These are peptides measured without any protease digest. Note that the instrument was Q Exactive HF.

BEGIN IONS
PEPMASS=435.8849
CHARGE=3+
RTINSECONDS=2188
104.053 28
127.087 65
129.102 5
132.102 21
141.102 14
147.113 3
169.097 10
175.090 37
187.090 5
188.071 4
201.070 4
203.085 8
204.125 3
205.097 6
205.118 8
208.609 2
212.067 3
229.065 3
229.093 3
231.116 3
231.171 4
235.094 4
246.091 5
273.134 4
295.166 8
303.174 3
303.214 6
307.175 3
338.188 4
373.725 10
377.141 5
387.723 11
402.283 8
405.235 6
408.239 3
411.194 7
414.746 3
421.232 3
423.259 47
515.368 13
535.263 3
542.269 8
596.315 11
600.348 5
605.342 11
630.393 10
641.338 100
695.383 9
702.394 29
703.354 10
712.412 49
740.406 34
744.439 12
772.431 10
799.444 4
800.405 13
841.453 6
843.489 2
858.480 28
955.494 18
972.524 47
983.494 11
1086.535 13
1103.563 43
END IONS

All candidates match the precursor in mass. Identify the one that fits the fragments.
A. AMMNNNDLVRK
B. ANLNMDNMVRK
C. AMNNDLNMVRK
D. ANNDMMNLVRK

Best fit: A
b and y ions with a match: 10 for A, 3 for B, 5 for C and 4 for D.

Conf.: almost certain
Annotated peaks: y1 147.113; y2 303.214; y3 402.283; y4 515.368; y5 630.393; y6 744.439; y7 858.480; y8 972.524; y9 1103.563; b2 203.085; y1-H2O 129.102; y7-NH3 841.453; y7-NH3²⁺ 421.232; y8-NH3 955.494; y9-NH3 1086.535; a2 175.090; imm. M 104.053